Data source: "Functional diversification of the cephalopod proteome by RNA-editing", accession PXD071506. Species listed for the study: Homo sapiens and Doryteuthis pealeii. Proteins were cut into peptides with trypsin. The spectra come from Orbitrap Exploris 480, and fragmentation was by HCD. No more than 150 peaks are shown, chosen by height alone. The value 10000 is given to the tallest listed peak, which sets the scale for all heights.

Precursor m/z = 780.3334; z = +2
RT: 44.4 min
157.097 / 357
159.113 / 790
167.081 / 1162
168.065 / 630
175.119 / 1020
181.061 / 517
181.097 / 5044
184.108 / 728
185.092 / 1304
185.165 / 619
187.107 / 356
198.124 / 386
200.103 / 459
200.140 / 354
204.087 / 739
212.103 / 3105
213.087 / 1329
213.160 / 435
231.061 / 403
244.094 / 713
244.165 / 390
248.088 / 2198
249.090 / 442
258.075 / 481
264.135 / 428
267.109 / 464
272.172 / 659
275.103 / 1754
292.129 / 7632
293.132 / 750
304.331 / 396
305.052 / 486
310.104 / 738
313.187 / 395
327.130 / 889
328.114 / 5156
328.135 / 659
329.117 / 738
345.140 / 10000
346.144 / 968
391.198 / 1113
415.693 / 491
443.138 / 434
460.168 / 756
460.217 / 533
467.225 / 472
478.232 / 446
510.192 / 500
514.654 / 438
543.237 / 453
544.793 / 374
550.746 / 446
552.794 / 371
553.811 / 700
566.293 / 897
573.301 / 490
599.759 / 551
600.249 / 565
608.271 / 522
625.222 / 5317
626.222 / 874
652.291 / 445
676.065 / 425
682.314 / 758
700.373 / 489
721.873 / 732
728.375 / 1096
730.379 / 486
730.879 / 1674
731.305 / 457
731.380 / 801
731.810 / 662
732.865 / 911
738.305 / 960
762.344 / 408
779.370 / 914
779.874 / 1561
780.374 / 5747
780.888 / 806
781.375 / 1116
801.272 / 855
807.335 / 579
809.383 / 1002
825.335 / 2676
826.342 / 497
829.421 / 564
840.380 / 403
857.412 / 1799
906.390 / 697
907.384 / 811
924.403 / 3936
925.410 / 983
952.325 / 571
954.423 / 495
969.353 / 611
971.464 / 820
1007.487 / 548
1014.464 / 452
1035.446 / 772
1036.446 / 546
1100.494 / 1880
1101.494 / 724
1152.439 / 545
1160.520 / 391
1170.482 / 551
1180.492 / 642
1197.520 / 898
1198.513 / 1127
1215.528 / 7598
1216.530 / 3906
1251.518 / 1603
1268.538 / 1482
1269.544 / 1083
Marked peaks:
248.09	y2 +ND
345.14	y3 +P
460.17	y4 +D
969.35	y8
1268.54	y11 +VSI
292.13	b2 +YQ
391.20	b3 +V
478.23	b4 +S
728.38	b6 +IH
857.41	b7 +E
971.46	b8 +N
1100.49	b9 +E
550.75	b9++
1215.53	b10 +D
608.27	b10++
231.06	y2-NH3
327.13	y3-H2O
328.11	y3-NH3
443.14	y4-NH3
952.33	y8-NH3
1152.44	y10-NH3
1251.52	y11-NH3
275.10	b2-NH3
460.22	b4-H2O
573.30	b5-H2O
840.38	b7-NH3
954.42	b8-NH3
1197.52	b10-H2O
1198.51	b10-NH3
599.76	b10-NH3++
264.14	a2
700.37	a6
829.42	a7
159.11	internal VS-CO
184.11	internal PN-CO
185.09	internal DP-CO
187.11	internal VS
212.10	internal PN
213.09	internal DP
244.09	internal EN
267.11	internal HE
467.23	internal SIHE
510.19	internal HENE
249.09	y2 iso1
293.13	b2 iso1
329.12	y3-NH3 iso1
346.14	y3 iso1
1101.49	b9 iso1
1216.53	b10 iso1
1269.54	y11 iso1
ID: YQVSIHENEDPND [99%]
Elemental formula: C65H94N18O27; Share of listed intensity explained: 55%; Backbone bonds with an ion: 10 of 12; Source protein: Sodium/potassium-transporting ATPase subunit alpha (A4LAB2); Precursor neutral mass: 1558.652 Da